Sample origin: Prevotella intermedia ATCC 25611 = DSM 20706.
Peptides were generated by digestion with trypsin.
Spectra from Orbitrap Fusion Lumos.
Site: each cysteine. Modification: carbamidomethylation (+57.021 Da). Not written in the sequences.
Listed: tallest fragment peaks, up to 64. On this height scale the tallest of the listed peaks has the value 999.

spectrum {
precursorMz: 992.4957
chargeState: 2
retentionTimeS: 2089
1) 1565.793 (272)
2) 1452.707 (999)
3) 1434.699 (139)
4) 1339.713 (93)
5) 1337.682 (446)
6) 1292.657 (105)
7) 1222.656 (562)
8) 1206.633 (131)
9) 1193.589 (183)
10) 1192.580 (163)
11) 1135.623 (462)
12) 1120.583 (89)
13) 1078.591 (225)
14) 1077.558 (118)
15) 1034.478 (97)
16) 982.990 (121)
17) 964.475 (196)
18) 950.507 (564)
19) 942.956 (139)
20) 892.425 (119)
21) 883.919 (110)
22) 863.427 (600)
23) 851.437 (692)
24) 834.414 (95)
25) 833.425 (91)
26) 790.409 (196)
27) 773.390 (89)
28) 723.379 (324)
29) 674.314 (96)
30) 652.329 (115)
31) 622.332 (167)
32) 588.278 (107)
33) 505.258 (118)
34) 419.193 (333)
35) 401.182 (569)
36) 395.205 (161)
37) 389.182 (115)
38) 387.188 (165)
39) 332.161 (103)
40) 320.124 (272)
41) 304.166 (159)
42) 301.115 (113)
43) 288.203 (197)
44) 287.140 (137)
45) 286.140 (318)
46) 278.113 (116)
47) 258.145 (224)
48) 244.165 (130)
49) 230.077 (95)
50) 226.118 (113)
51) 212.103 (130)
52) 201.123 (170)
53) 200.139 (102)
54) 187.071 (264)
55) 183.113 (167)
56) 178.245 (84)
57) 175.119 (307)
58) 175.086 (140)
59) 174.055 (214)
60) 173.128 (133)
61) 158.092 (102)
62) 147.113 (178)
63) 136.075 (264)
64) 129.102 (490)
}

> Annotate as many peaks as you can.
136.08 imm Y, 158.09 y1-NH3, 173.13 a2, 175.12 y1, 183.11 b2-H2O, 201.12 b2, 304.17 W(+31.99)I-CO internal, 320.12 TW(+31.99) internal, 332.16 W(+31.99)I internal, 395.21 y3, 401.18 b3-H2O, 419.19 b3, 622.33 y5, 723.38 y6, 833.43 y7-H2O, 834.41 y7-NH3, 851.44 y7, 883.92 y15-NH3(2+), 942.96 y16(2+), 950.51 y8, 1034.48 b9, 1078.59 y9, 1135.62 y10, 1222.66 y11, 1337.68 y12, 1434.70 y13-H2O, 1452.71 y13, 1565.79 y14

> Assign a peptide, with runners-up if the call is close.
VTW(+31.99)IDDSGKVQTNLGYR (prob. 90%)

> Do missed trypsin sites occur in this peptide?
1 left uncut: after K9.